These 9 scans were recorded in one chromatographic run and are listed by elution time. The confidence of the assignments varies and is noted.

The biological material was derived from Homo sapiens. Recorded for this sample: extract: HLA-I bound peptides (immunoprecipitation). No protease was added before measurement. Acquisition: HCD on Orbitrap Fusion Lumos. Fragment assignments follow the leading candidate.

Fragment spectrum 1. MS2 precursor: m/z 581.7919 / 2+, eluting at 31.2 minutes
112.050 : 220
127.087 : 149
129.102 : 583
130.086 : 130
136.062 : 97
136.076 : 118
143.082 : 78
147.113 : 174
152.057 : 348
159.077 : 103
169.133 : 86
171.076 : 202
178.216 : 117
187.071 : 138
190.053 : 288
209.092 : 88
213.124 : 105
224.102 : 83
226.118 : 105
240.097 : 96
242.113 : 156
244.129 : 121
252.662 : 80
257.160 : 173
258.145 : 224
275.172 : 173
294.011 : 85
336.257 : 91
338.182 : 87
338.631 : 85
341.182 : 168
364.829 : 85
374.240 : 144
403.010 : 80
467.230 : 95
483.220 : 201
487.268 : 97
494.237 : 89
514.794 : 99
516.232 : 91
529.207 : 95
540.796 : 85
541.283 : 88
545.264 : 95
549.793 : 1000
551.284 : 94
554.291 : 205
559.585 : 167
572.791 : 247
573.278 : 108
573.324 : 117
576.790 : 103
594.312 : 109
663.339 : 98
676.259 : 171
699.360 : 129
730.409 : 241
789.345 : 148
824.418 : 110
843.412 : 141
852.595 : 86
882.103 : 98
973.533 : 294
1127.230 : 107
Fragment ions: 147.113 [y1] | 275.172 [y2] | 374.240 [y3] | 730.409 [y6] | 973.533 [y8] | 487.268 [y8²⁺] | 190.053 [b1] | 676.259 [b5] | 338.631 [b5²⁺] | 789.345 [b6] | 129.102 [y1-H2O] | 130.086 [y1-NH3] | 257.160 [y2-H2O] | 258.145 [y2-NH3] | 483.220 [b4-CH4SO] | 529.207 [b4-H2O] | 824.418 [b7-CH4SO] | 549.793 [precursor-CH4SO²⁺] | 572.791 [precursor-H2O²⁺] | 573.278 [precursor-NH3²⁺]
Putative peptide: [+42.0106]-M[+15.9949]DKNELVQK
Chance of being right: 0.95
Not ruled out: n/a
Matched intensity: 47% | Source protein: 14-3-3 protein zeta/delta (YWHAZ, P63104) | Location: 1-9 | Order taken from the database: D2-K3, N4-E5

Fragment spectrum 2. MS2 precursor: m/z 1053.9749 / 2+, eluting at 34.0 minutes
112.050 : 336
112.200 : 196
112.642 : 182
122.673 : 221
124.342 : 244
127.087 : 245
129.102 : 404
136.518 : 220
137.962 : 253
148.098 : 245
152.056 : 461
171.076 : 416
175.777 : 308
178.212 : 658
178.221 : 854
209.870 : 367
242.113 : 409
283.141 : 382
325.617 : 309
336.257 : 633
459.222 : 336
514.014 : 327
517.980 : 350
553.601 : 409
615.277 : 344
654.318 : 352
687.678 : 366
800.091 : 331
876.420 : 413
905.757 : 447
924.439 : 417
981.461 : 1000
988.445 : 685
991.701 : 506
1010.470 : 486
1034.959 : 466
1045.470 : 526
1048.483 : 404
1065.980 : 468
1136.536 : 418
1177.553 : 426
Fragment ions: none made
Putative peptide: not identified

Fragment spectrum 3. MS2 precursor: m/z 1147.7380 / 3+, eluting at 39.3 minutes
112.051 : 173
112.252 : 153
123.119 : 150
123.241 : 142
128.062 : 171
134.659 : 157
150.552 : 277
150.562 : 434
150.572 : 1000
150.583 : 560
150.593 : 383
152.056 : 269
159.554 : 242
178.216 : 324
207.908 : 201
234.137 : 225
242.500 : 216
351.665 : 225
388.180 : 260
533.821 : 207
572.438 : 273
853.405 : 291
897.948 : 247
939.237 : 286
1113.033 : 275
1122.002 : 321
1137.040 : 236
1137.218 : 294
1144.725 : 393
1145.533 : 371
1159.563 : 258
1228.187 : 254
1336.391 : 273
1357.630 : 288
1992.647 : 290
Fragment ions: none made
Putative peptide: none found

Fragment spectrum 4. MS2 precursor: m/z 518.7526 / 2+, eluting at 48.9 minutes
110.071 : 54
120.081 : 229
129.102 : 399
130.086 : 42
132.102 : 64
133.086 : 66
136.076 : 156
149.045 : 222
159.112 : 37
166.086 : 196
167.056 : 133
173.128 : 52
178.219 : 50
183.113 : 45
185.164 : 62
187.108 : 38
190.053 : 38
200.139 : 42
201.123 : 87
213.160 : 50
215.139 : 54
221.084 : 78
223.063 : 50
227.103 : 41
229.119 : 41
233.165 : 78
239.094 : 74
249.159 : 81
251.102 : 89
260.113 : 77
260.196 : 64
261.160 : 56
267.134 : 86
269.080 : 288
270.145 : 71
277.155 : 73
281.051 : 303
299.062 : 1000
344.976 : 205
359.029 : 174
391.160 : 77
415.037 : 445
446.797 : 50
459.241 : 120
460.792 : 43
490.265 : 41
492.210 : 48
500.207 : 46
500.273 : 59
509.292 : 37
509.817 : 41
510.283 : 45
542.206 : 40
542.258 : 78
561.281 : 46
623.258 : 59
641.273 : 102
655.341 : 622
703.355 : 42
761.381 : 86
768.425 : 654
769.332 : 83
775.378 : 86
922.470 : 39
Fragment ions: none made
Putative peptide: no peptide assigned

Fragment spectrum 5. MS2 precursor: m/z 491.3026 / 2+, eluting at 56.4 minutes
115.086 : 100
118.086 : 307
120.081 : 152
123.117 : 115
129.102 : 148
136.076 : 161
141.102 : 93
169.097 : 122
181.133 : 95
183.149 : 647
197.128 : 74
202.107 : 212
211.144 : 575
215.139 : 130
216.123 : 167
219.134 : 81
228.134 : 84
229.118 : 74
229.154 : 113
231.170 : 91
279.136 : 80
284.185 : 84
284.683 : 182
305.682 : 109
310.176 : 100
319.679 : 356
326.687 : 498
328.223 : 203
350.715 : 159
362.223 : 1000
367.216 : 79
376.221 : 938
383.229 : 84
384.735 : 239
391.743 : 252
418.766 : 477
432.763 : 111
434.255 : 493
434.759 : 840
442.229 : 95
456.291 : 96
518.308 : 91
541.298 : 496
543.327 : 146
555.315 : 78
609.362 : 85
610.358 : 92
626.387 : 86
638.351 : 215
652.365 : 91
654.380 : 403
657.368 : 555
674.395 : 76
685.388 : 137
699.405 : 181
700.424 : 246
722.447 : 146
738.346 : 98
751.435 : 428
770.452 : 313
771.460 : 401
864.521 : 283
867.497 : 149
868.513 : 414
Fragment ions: 118.086 [y1] | 231.170 [y2] | 328.223 [y3] | 771.460 [y7] | 868.513 [y8] | 434.759 [y8²⁺] | 211.144 [b2] | 555.315 [b5] | 654.380 [b6] | 751.435 [b7] | 376.221 [b7²⁺] | 864.521 [b8] | 432.763 [b8²⁺] | 367.216 [b7-H2O²⁺] | 183.149 [a2] | 626.387 [a6] | 442.229 [int PTKD] | 541.298 [int PTKDV] | 638.351 [int PTKDVP]
Putative peptide: IPTKDVPIV
Chance of being right: 0.90
Not ruled out: n/a
Matched intensity: 44% | Source protein: Protein 4.1 (EPB41, P11171) | Location: 750-758 | Order taken from the database: T3-D5

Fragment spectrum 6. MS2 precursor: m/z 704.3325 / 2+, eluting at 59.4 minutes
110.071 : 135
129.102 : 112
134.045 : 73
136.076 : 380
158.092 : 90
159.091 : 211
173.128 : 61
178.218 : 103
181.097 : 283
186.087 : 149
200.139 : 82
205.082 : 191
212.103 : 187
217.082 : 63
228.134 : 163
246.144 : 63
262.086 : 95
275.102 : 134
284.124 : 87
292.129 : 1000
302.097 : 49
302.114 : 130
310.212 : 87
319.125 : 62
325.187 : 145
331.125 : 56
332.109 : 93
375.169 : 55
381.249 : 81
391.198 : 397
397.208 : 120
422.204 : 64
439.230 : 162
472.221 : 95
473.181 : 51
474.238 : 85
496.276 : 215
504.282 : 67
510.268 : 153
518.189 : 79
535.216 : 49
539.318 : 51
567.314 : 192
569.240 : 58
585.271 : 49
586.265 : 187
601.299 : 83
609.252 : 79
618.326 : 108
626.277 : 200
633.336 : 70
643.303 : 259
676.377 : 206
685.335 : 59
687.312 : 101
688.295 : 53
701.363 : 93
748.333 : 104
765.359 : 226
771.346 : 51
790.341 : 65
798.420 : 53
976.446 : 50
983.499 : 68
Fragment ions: 134.045 [y1] | 205.082 [y2] | 319.125 [y3] | 643.303 [y6] | 790.341 [y7] | 292.129 [b2] | 391.198 [b3] | 504.282 [b4] | 618.326 [b5] | 765.359 [b6] | 976.446 [b8] | 302.097 [y3-NH3] | 626.277 [y6-NH3] | 275.102 [b2-NH3] | 601.299 [b5-NH3] | 701.363 [b6-CH4SO] | 748.333 [b6-NH3] | 158.092 [int NA-CO] | 186.087 [int NA] | 200.139 [int QV-CO] | 212.103 [int PN] | 228.134 [int QV] | 262.086 [int NM[+15.9949]] | 325.187 [int PNL] | 375.169 [int LNM[+15.9949]] | 439.230 [int PNLN] | 472.221 [int LNM[+15.9949]P] | 473.181 [int NM[+15.9949]PN] | 474.238 [int VLNM[+15.9949]] | 510.268 [int PNLNA] | 136.076 [immonium Y]
Putative peptide: YQVLNM[+15.9949]PNLNAD
Chance of being right: 0.99
Not ruled out: n/a
Matched intensity: 60% | Source protein: Immunoglobulin G-binding protein A (spa, P38507) | Location: 48-59 | Order taken from the database: Y1-Q2, P7-N8

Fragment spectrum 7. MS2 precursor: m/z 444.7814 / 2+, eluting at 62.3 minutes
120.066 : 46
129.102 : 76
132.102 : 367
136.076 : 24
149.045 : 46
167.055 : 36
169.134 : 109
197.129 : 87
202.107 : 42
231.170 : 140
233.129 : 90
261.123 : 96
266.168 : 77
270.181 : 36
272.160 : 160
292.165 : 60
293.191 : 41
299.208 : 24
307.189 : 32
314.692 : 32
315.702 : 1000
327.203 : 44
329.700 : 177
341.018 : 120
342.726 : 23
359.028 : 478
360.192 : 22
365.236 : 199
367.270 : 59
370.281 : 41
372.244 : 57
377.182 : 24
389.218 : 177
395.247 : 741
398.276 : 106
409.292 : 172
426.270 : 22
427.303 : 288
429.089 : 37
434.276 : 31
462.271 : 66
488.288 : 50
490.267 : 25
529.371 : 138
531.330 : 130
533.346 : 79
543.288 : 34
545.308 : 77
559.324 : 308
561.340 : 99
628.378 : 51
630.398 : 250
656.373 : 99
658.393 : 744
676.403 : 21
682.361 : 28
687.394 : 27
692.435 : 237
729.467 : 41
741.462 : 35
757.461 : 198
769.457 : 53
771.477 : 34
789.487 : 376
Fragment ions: 132.102 [y1] | 231.170 [y2] | 529.371 [y5] | 692.435 [y6] | 789.487 [y7] | 395.247 [y7²⁺] | 197.129 [b2] | 360.192 [b3] | 488.288 [b4] | 545.308 [b5] | 658.393 [b6] | 329.700 [b6²⁺] | 757.461 [b7] | 169.134 [a2] | 630.398 [a6] | 729.467 [a7] | 233.129 [int PY-CO] | 261.123 [int PY] | 270.181 [int GIV] | 292.165 [int YK] | 299.208 [int KGI] | 389.218 [int PYK] | 398.276 [int KGIV] | 462.271 [int YKGI] | 559.324 [int PYKGI] | 136.076 [immonium Y]
Putative peptide: VPYKGIVI
Chance of being right: 0.95
Not ruled out: n/a
Matched intensity: 55% | Source protein: Hepatic sodium/bile acid cotransporter (SLC10A1, Q14973) | Location: 154-161 | Order taken from the database: none

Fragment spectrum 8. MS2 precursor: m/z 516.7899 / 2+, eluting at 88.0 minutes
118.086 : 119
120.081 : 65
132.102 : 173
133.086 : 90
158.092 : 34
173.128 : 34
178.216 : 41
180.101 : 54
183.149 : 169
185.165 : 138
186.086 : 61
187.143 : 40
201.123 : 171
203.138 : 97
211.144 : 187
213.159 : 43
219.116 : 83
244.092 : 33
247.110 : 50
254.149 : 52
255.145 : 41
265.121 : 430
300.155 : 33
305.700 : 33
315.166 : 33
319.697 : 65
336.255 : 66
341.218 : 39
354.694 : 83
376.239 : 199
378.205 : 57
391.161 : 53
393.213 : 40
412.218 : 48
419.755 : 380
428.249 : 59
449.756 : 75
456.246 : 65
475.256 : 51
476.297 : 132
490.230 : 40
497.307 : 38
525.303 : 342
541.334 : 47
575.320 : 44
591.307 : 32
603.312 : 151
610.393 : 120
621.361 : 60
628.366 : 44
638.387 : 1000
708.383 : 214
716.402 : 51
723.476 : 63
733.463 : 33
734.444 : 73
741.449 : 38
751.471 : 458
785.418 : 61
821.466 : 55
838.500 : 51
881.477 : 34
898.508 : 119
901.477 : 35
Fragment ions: 132.102 [y1] | 203.138 [y2] | 213.159 [b2] | 341.218 [b3] | 456.246 [b4] | 603.312 [b5] | 716.402 [b6] | 901.477 [b8] | 300.155 [y3-NH3] | 185.165 [a2] | 428.249 [a4] | 575.320 [a5] | 120.081 [immonium F]
Putative peptide: VIQDFINAL
Chance of being right: 0.90
Not ruled out: n/a
Matched intensity: 14% | Source protein: DNA-dependent protein kinase catalytic subunit (PRKDC, P78527) | Location: 3567-3575 | Order taken from the database: V1-I2

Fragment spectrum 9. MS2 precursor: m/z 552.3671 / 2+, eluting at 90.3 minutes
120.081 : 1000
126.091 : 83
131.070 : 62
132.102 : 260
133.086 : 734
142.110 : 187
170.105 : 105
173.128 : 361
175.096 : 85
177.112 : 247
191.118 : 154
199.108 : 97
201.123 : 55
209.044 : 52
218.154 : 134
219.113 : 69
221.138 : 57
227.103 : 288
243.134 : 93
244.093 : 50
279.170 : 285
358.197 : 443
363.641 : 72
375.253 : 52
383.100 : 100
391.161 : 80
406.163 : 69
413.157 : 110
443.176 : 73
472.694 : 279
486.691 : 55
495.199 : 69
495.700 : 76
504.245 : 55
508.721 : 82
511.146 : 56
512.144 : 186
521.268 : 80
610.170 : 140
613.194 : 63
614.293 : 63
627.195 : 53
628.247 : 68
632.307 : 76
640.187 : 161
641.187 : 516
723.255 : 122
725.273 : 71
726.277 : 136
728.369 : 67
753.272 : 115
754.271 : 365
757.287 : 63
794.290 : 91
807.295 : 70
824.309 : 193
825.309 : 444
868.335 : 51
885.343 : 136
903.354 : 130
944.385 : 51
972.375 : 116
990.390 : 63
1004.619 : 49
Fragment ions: none made
Putative peptide: unidentified